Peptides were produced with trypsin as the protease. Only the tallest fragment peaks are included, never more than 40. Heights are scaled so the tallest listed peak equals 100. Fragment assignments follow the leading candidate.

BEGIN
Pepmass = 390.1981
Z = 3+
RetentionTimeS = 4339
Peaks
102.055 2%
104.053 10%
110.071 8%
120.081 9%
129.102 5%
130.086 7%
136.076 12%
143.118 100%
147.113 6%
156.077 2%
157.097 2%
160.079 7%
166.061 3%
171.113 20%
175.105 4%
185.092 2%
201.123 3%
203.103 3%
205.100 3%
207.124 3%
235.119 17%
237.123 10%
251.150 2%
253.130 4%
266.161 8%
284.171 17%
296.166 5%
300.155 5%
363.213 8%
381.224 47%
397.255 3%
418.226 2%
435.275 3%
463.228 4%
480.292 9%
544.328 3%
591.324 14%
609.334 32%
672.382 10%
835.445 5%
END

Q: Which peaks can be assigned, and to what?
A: 147.11: y1, 284.17: y2, 397.26: y3, 544.33: y4, 672.38: y6, 835.45: y7, 418.23: y7^2, 129.10: y1-H2O, 130.09: y1-NH3, 266.16: y2-H2O, 205.10: a2, 104.05: imm. M, 110.07: imm. H, 120.08: imm. F, 136.08: imm. Y

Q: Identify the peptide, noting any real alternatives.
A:
- MTTYGAFLHK (99%)

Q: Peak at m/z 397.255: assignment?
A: The ion y3 gives the peak at m/z 397.255; it corresponds to the last 3 residues (LHK), charge 1+.

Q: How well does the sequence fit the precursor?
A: Error in ppm: -1.9 (calculated m/z 390.1988).

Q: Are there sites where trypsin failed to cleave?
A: None present.